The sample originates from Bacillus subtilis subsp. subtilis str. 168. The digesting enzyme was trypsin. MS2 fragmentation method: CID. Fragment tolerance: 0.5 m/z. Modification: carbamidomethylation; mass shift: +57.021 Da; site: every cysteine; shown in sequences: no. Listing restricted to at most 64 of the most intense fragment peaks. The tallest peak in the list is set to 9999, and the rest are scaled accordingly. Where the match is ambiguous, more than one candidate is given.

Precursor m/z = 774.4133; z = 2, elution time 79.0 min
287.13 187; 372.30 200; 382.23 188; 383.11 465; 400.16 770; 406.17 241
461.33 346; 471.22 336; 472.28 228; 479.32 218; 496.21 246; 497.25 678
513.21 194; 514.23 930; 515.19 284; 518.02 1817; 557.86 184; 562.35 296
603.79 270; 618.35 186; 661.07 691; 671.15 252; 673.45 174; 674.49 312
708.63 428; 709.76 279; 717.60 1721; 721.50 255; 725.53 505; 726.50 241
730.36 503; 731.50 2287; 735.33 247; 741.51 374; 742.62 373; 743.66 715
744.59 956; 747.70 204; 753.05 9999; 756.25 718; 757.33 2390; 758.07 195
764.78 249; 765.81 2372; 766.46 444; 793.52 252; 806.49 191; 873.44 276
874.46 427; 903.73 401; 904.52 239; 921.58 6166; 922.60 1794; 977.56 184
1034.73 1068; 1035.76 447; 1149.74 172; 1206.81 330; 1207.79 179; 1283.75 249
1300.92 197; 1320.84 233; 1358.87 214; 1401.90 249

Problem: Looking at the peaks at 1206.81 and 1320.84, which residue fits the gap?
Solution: The two peaks differ by 114.03; this matches asparagine (N), residue mass 114.04.

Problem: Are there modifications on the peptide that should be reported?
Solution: Yes. The peptide carries the following: carbamylation on the N-terminus.

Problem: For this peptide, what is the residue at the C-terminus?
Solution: K = lysine.

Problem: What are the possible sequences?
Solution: [+43.0058]-ALNGDIPVYRSATK
ID confidence: probable
Lower-ranked matches: none found

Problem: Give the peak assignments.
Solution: 382.23 = b4-NH3, 406.17 = y4, 461.33 = y8^2, 496.21 = b5-H2O, 497.25 = b5-NH3, 514.23 = b5, 515.19 = b5+i, 518.02 = y9^2, 562.35 = y5, 661.07 = y12^2, 717.60 = y13^2, 725.53 = y6, 726.50 = y6+i, 765.81 = parent-H2O^2, 903.73 = y8-H2O, 921.58 = y8, 922.60 = y8+i, 1034.73 = y9, 1035.76 = y9+i, 1206.81 = y11, 1207.79 = y11+i, 1283.75 = b12-NH3, 1320.84 = y12, 1401.90 = b13

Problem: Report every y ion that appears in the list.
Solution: y4, y5, y6, y8, y9, y11, y12 and y13.

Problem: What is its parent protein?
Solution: PTS system mannose-specific EIIBCA component (manP, O31645), residues 96 to 109.

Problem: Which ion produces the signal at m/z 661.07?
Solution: Ion y12^2 is the peak at m/z 661.07: the last 12 residues (NGDIPVYRSATK), charge 2+.